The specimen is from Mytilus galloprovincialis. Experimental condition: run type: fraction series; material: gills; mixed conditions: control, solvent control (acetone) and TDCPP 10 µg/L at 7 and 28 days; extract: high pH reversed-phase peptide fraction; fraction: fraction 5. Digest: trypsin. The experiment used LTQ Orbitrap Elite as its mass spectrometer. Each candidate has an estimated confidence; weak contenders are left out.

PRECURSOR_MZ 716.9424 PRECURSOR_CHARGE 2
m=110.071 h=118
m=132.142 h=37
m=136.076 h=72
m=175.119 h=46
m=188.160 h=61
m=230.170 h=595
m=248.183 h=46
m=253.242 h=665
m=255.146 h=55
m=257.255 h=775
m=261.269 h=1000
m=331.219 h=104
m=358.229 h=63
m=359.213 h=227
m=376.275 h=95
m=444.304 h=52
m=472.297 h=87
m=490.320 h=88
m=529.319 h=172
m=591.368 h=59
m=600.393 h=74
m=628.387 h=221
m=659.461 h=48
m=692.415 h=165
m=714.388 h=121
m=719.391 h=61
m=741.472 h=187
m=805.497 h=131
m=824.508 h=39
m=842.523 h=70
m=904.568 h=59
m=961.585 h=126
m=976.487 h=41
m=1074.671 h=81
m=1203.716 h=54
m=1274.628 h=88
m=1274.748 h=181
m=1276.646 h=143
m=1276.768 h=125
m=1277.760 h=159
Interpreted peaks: 230.170 intact tag, 331.219 a1, 359.213 b1, 376.275 y1, 444.304 a2, 472.297 b2, 490.320 y2, 529.319 b3, 591.368 y3, 600.393 a4, 628.387 b4, 692.415 y4, 741.472 b5, 805.497 y5, 824.508 b6-H2O, 842.523 b6, 904.568 y6, 961.585 y7, 1074.671 y8
Interpretation: [+229.1629]-EIGVLTTNK[+229.1629] - 0.99
Formula: C58[13C]8H115N13[15N]2O19
Error: -0.0 ppm
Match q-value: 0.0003
Protein match: Abl interactor (MGAL_10B054281, A0A8B6D7N6)
Position in protein: 73-81
Taxon: Mytilus galloprovincialis
Order not fixed by the main ion series: none